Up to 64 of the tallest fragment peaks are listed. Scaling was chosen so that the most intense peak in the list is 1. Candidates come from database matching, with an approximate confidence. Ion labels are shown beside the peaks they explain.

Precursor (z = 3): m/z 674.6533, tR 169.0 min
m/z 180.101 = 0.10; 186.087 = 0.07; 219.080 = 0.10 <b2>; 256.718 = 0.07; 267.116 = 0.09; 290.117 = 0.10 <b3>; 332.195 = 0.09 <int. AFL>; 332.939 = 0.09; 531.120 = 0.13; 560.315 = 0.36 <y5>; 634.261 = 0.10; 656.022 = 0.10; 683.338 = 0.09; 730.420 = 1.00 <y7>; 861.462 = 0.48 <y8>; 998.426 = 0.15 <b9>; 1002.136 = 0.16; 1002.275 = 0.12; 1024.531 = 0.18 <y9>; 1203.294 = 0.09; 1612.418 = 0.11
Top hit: AM[Oxidation]AFLADDFYMGLSQAVR (confidence 90%)
Modified residues: oxidation on M2 | Formula: C90H136N22O27S2 | Precursor error: -0.3 ppm | Bonds covered: 6 of 17 | From protein: Bacteriochlorophyllide d C-20 methyltransferase (bchU, Q8KGE0) | Location: 107-124 | Species: Chlorobaculum tepidum | Residues the ladder does not order: A1-M2, F4-F9, G12-L13, S14-R18

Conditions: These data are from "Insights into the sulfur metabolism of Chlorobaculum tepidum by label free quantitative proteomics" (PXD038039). The sample was taken from Chlorobaculum tepidum TLS. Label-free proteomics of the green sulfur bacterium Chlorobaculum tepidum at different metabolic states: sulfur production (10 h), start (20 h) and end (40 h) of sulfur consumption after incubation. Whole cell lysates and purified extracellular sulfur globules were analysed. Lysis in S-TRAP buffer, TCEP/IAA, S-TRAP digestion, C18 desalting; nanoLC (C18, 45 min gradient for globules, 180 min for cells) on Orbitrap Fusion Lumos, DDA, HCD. Sample conditions: material: whole cell lysate; time: 40 hours post incubation. Proteins were digested with trypsin. MS/MS fragmentation: HCD.